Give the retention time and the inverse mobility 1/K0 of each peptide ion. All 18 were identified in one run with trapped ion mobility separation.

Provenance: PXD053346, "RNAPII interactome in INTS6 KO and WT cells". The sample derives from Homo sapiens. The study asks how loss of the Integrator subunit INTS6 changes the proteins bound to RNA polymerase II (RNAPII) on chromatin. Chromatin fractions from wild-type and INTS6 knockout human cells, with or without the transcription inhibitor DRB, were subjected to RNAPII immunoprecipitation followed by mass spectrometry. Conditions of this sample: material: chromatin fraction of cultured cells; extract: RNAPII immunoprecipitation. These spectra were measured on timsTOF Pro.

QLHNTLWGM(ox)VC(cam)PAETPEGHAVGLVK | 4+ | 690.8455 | 27.2 min | 0.931
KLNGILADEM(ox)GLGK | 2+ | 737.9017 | 20.9 min | 0.987
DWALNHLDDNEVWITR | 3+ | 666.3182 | 35.0 min | 0.832
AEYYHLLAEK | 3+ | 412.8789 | 19.7 min | 0.752
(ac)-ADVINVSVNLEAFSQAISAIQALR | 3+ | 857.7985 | 43.1 min | 1.082
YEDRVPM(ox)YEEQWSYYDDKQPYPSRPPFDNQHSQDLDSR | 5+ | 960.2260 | 25.2 min | 0.993
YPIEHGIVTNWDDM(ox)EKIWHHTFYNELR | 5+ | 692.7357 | 38.1 min | 0.931
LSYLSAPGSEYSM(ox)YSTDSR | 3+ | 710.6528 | 25.1 min | 0.880
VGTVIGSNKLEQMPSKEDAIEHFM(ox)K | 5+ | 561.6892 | 22.0 min | 0.833
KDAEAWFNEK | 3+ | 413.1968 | 17.7 min | 0.683
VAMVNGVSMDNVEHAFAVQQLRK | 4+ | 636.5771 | 30.5 min | 0.897
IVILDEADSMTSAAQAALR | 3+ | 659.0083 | 38.6 min | 0.921
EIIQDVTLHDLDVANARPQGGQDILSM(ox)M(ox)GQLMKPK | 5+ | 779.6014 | 31.2 min | 1.010
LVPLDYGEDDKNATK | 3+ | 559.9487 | 18.5 min | 0.809
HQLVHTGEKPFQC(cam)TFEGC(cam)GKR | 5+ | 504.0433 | 13.7 min | 0.839
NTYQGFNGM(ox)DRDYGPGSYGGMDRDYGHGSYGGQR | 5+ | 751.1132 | 19.1 min | 0.952
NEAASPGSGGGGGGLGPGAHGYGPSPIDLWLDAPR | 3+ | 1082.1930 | 37.4 min | 1.071
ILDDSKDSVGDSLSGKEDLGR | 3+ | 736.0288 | 18.3 min | 0.957